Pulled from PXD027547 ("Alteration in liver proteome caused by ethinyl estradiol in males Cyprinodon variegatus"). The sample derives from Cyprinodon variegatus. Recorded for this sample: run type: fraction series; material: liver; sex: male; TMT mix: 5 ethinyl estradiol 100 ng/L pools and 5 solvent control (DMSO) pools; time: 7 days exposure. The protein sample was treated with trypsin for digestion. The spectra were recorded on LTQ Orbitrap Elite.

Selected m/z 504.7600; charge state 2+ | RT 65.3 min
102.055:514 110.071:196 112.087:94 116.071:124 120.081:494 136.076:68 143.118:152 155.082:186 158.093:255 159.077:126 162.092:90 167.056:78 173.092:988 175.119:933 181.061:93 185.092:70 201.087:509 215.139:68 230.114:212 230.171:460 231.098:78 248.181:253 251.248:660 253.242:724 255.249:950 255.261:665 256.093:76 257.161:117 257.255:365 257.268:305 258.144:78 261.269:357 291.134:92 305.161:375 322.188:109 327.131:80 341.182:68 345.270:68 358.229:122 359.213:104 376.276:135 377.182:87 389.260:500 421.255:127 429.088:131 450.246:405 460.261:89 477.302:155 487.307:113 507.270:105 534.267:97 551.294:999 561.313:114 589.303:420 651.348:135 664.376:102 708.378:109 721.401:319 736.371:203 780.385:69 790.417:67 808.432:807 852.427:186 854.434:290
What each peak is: 102.055 = immonium E; 112.087 = immonium R-NH3; 120.081 = immonium F; 158.093 = y_1-NH3; 173.092 = a_2; 175.119 = y_1; 201.087 = b_2; 230.114 = int. TGA; 258.144 = int. SGI; 305.161 = y_2-NH3; 322.188 = y_2; 327.131 = b_4-H2O; 377.182 = int. TGAF; 450.246 = y_4; 534.267 = y_5-NH3; 551.294 = y_5; 664.376 = y_6; 721.401 = y_7; 790.417 = y_8-H2O; 808.432 = y_8
Best match: AESGITGAFR - confident
Formula: C43H69N13O15 | Monoisotopic mass: 1007.5036 Da | Precursor mass error: +1.8 ppm | Share of listed intensity explained: 44% | Backbone bonds with an ion: 7 of 9 | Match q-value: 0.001 | Protein match: Xanthine dehydrogenase/oxidase (A0A3Q2CXN6) | Species: Cyprinodon variegatus | Measured neutral mass: 1007.505 Da | Order taken from the database: A1-E2, G7-A8